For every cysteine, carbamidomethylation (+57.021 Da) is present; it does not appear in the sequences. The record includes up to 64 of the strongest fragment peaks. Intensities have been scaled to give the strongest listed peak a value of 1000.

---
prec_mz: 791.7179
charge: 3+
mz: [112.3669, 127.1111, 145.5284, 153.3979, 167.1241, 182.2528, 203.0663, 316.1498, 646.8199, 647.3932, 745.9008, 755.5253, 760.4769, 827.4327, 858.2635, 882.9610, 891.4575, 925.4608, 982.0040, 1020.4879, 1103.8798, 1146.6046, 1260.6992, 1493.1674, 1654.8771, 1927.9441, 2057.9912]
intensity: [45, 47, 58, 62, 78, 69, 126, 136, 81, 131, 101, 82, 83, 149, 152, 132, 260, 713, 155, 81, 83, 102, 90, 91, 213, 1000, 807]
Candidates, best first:
  DSLIDSSRVLCCHGELKNNR (prob. 0.60)
  anything else (prob. 0.40)
Neutral mass: 2372.132 Da
Fragment assignments: 203.0663 b2; 316.1498 b3; 1020.4879 y17-H2O²⁺; 2057.9912 y17

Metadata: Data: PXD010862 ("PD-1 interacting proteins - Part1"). The sample originates from Mus musculus. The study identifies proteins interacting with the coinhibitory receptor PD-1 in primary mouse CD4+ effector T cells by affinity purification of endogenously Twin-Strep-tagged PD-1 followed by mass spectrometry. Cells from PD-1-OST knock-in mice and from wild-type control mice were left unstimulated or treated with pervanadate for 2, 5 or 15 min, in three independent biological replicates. Experimental condition: material: CD4+ effector T cells; extract: Strep-Tactin affinity purification of PD-1 complexes. Proteins were cut into peptides with trypsin. Mass spectrometer: Orbitrap Fusion Lumos. Note that fragments of known charge are reported as if singly charged.